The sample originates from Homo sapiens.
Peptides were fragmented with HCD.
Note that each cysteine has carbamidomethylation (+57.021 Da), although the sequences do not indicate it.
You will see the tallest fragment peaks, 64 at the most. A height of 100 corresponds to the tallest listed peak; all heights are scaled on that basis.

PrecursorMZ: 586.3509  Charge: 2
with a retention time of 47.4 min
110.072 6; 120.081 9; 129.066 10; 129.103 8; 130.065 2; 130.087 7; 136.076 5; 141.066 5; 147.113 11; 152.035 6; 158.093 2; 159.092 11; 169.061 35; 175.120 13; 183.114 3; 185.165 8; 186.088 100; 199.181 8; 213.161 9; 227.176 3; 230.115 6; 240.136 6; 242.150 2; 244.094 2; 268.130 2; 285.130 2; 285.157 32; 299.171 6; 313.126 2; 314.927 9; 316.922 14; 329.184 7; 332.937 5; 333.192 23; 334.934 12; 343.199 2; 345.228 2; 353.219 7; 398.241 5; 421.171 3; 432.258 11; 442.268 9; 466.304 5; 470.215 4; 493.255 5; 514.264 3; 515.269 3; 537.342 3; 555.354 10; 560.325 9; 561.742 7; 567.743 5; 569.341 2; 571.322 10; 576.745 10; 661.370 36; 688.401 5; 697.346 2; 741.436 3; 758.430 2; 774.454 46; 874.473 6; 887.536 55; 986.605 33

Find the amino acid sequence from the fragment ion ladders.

Precursor: m/z 586.3509; charge: 2+; neutral mass: 1170.687 Da.

Stepping through the y ions from the C-terminus, beginning from water plus a proton (19.018):
y1 147.113: +128.095 = K
y2 333.192: +186.079 = W
y3 432.258: +99.066 = V
y4 560.325: +128.067 = Q
y5 661.370: +101.045 = T
y6 774.454: +113.084 = L/I
y7 887.536: +113.082 = L/I
y8 986.605: +99.069 = V
The gap from the last y ion to the whole peptide (MH+) is 185.09, which corresponds to a gap that could be A + N, or G + Q

b ladder as read from the N-terminus, with a proton (1.007) as the base:
b2 186.088: +185.081 = a gap that could be A + N, or G + Q
b3 285.157: +99.069 = V
b4 398.241: +113.084 = L/I

Combined: (185.081 Da)VLLTQVWK. These steps give only the mass of each gap. Any L could be I.

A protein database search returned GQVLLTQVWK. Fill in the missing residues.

The gap of 185.081 is GQ, calculated 185.080.
The peptide's calculated mass is 1170.676 Da.

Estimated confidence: 99%
Assigned peaks: 129.103 is y1-18, 130.087 is y1-17, 147.113 is y1, 158.093 is a2, 159.092 is imm(W), 169.061 is b2-17, 185.165 is VL-28 internal, 186.088 is b2, 199.181 is LL-28 internal, 213.161 is VL internal, 227.176 is LL internal, 230.115 is TQ internal, 268.130 is b3-17, 285.157 is b3, 329.184 is TQV internal, 333.192 is y2, 343.199 is LTQ internal, 398.241 is b4, 432.258 is y3, 442.268 is LTQV internal, 560.325 is y4, 661.370 is y5, 774.454 is y6, 887.536 is y7, 986.605 is y8